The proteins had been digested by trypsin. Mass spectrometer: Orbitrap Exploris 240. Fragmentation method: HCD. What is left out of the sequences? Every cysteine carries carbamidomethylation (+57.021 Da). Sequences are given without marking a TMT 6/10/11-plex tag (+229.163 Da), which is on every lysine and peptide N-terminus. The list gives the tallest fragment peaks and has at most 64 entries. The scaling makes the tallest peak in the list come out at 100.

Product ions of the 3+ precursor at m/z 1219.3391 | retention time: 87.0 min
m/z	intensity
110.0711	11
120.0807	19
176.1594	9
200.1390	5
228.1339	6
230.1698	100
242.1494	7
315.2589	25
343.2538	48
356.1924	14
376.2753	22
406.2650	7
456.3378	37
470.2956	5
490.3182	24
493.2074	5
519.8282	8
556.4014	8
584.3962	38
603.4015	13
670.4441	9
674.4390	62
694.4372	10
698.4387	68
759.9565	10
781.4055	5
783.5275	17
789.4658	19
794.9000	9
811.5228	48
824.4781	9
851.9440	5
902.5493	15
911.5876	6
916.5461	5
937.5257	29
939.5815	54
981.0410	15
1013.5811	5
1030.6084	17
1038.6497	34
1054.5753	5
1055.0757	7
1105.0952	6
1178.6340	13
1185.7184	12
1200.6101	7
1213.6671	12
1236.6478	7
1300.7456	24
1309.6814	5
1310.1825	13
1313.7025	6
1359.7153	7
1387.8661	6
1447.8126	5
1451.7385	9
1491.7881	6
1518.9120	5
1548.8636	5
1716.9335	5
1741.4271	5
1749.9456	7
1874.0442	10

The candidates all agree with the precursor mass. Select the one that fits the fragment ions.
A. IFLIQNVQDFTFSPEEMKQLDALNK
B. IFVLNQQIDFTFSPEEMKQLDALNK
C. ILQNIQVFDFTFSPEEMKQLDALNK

C, peptide ILQNIQVFDFTFSPEEMKQLDALNK. A count of matched b and y ions gives 25 for A, 25 for B and 32 for C.

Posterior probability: 99%
Annotation:
230.1698	cleaved tag
698.4387	b_4
674.4390	y_4
939.5815	b_6
343.2538	b_1
811.5228	b_5
584.3962	b_3
456.3378	b_2
1038.6497	b_7
937.5257	y_12^2
315.2589	a_1
490.3182	y_2
1300.7456	b_9
376.2753	y_1
120.0807	F immonium
789.4658	y_5
1030.6084	y_7
783.5275	a_5
981.0410	y_13^2
902.5493	y_6
356.1924	int(LQN)
1310.1825	y_18^2+i
1178.6340	y_16^2
603.4015	y_3
1213.6671	precursor-NH3^3
1185.7184	b_8
1874.0442	y_12
694.4372	y_8^2
759.9565	y_9^2
670.4441	a_4
824.4781	y_10^2
556.4014	a_3
1055.0757	y_14^2+i
242.1494	int(LQ)
1387.8661	y_8
1105.0952	y_15^2
911.5876	a_6
1313.7025	b_18^2
1491.7881	b_21^2
228.1339	int(NI)
1447.8126	b_10
200.1390	int(NI-CO)
1309.6814	y_18^2
1518.9120	y_9
1054.5753	y_14^2
1548.8636	b_11
1013.5811	y_7-NH3